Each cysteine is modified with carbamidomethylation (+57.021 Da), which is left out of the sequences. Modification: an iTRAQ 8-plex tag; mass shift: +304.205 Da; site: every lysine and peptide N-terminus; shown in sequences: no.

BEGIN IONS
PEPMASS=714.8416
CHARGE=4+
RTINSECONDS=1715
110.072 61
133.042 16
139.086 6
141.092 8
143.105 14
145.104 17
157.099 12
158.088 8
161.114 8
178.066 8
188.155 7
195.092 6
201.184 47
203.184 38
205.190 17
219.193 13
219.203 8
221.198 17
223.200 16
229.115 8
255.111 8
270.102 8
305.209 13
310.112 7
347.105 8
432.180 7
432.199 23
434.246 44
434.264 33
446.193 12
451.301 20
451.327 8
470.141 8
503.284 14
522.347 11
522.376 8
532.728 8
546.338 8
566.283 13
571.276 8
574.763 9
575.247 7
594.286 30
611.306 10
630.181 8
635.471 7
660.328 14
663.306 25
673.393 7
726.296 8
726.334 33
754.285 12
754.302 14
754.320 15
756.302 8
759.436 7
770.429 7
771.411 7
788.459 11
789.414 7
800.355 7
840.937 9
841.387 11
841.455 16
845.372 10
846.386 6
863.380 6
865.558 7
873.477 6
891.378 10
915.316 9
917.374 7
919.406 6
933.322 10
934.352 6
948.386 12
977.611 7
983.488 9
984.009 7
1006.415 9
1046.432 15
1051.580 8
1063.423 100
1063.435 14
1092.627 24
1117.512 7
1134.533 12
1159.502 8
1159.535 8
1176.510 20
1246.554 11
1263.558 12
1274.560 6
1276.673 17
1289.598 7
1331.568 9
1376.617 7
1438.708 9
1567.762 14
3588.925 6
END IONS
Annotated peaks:
* 110.07 = imm(H)
* 133.04 = imm(C(cam))
* 310.11 = HGD internal
* 347.11 = CAD internal
* 446.19 = b4 2+
* 451.33 = y1
* 522.35 = y2
* 566.28 = a2
* 594.29 = b2
* 726.33 = a3
* 754.32 = b3
* 840.94 = y12 2+
* 863.38 = a4
* 891.38 = b4
* 948.39 = b5
* 977.61 = y6
* 983.49 = y15 2+
* 1063.42 = b6
* 1092.63 = y7
* 1159.50 = b17-NH3 2+
* 1176.51 = b7
* 1289.60 = b8
* 1438.71 = y10
* 1567.76 = y11
Peptide call: ECCHGDLLECADDRADLAK
Match confidence: 99%
Theoretical neutral mass: 2855.3462 Da | Explained intensity: 34% | Observed mass: 2855.337 Da | Order not fixed by the main ion series: E1-C2, C10-D12, R14-L17

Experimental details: The sample was prepared from Felis catus. Sample conditions: time: 7 days post-infection. Protein digestion was performed with trypsin. Data were collected on TripleTOF 5600.